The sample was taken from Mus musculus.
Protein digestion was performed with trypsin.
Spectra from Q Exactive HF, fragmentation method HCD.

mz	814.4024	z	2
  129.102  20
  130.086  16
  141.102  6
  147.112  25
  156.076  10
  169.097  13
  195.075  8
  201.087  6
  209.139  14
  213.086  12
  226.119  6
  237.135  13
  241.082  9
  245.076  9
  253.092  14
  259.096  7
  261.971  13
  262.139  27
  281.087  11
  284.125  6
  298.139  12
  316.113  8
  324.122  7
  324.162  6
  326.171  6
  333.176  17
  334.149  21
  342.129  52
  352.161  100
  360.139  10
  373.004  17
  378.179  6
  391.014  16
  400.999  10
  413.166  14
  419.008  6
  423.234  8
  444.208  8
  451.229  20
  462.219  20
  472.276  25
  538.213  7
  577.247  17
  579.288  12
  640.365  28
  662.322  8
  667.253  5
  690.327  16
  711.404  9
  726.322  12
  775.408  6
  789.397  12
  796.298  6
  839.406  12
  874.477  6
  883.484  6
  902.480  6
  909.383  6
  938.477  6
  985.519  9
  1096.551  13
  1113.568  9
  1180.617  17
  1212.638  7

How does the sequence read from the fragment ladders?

The neutral mass of the precursor (m/z 814.4024, 2+) is 1626.790 Da.

y series, C-terminal end first, starting from the mass of water plus a proton (19.018):
y1 147.112: +128.094 = K
y2 262.139: +115.027 = D
y3 333.176: +71.037 = A
y4 462.219: +129.043 = E
y5 577.247: +115.028 = D
y6 690.327: +113.080 = L/I
y7 789.397: +99.070 = V
y8 902.480: +113.083 = L/I
What is left from the last y ion to MH+: 725.32 = a stretch that the mass alone does not identify

b series | from N-terminus | start H+ (1.007):
b ion 352.161: +351.154 = a stretch that the mass alone does not identify
b ion 451.229: +99.068 = V
b ion 579.288: +128.059 = Q
b ion 726.322: +147.034 = M(+15.99)
b ion 839.406: +113.084 = L/I
b ion 938.477: +99.071 = V

Partial sequence: {351.154}VQM[Oxidation]LVLDEADK. Leu and Ile weigh the same, so both are written L.

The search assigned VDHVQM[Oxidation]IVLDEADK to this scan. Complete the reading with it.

VDH accounts for the 351.154 gap (calc. 351.154).
Whole peptide: calculated 1626.792 Da, measured 1626.790.

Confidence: near certain, 99%
What each peak is: 147.112 [y1] | 262.139 [y2] | 333.176 [y3] | 462.219 [y4] | 577.247 [y5] | 690.327 [y6] | 789.397 [y7] | 902.480 [y8] | 352.161 [b3] | 451.229 [b4] | 579.288 [b5] | 726.322 [b6] | 839.406 [b7] | 938.477 [b8] | 129.102 [y1-H2O] | 130.086 [y1-NH3] | 444.208 [y4-H2O] | 985.519 [y9-CH4SO] | 1212.638 [y11-CH4SO] | 334.149 [b3-H2O] | 662.322 [b6-CH4SO] | 775.408 [b7-CH4SO] | 874.477 [b8-CH4SO] | 324.162 [a3] | 423.234 [a4] | 201.087 [int EA] | 209.139 [int HV-CO] | 237.135 [int HV] | 245.076 [int DE] | 253.092 [int DH] | 316.113 [int DEA]